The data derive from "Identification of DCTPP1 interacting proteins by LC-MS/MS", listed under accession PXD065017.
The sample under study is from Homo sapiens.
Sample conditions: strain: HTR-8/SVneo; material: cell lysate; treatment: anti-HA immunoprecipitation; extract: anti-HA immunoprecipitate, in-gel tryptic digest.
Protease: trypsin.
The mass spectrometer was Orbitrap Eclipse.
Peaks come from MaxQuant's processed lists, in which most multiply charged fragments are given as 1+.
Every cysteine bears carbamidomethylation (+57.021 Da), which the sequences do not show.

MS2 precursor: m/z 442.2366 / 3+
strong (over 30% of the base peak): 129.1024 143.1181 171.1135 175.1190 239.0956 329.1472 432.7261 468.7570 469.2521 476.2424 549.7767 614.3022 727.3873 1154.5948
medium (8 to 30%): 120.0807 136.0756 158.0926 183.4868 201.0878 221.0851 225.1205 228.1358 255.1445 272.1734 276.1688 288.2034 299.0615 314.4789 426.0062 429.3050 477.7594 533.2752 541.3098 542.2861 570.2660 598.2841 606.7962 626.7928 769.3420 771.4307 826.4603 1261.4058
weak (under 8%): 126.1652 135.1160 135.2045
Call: AVAEQVLHSQSR
Confidence: 99%
Modifications: none
Elemental formula: C55H93N19O19
Calculated mass: 1323.6895 Da
Precursor error: -1.2 ppm
Share of listed intensity explained: 50%
Species: Homo sapiens
Neutral mass: 1323.688 Da
Identified fragments:
| m/z | ion |
|---|---|
| 614.3022 | y5 |
| 143.1181 | a2 |
| 727.3873 | y6 |
| 1154.5948 | y10 |
| 175.1190 | y1 |
| 329.1472 | internal-AEQ |
| 468.7570 | y8-18(2+) |
| 171.1135 | b2 |
| 469.2521 | y8-17(2+) |
| 826.4603 | y7 |
| 477.7594 | y8(2+) |
| 542.2861 | y9(2+) |
| 201.0878 | internal-AE |
| 228.1358 | internal-QV |
| 533.2752 | y9-18(2+) |
| 158.0926 | y1-17 |